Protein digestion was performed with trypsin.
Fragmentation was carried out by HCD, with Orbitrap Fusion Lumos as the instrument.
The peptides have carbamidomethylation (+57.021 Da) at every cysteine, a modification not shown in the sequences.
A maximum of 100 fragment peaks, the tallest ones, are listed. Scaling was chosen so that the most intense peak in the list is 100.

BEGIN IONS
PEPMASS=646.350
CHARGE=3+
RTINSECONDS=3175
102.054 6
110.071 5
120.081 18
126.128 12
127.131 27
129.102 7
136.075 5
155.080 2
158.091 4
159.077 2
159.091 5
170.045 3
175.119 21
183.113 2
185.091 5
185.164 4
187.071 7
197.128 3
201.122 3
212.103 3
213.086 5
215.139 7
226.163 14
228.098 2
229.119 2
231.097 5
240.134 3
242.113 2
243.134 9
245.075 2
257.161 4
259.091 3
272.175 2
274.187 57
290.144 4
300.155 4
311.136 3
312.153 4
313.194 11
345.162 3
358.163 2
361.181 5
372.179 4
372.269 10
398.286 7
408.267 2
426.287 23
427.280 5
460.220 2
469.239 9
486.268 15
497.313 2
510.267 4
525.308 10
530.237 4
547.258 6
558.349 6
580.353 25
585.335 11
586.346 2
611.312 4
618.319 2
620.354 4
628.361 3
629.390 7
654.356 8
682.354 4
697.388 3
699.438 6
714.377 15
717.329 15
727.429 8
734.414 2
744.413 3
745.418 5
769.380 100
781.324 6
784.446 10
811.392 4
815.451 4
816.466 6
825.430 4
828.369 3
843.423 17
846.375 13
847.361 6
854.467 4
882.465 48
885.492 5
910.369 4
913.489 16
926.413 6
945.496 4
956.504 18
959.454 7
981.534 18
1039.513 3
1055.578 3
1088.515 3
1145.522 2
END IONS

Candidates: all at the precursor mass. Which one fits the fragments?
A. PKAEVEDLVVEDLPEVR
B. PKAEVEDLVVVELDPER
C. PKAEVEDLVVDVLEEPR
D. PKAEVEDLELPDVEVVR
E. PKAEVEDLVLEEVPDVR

PKAEVEDLVLEEVPDVR (E). A count of matched b and y ions gives 9 for A, 8 for B, 9 for C, 8 for D and 13 for E.

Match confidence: 90%
Labelled peaks: 102.054 = imm. E, 158.091 = y1-NH3, 175.119 = y1, 185.091 = internal PD-CO, 197.128 = internal VP, 201.122 = internal EV-CO, 213.086 = internal PD, 215.139 = internal LE-CO, 229.119 = internal EV, 231.097 = internal EE-CO, 243.134 = internal LE, 245.075 = internal ED, 257.161 = y2-NH3, 259.091 = internal EE, 274.187 = y2, 300.155 = internal AEV, 358.163 = internal EVE, 372.179 = internal LEE, 469.239 = y4-NH3, 486.268 = y4, 497.313 = a5, 525.308 = b5, 585.335 = y5, 654.356 = b6, 714.377 = y6, 769.380 = b7, 843.423 = y7, 854.467 = a8, 882.465 = b8, 956.504 = y8, 981.534 = b9, 1055.578 = y9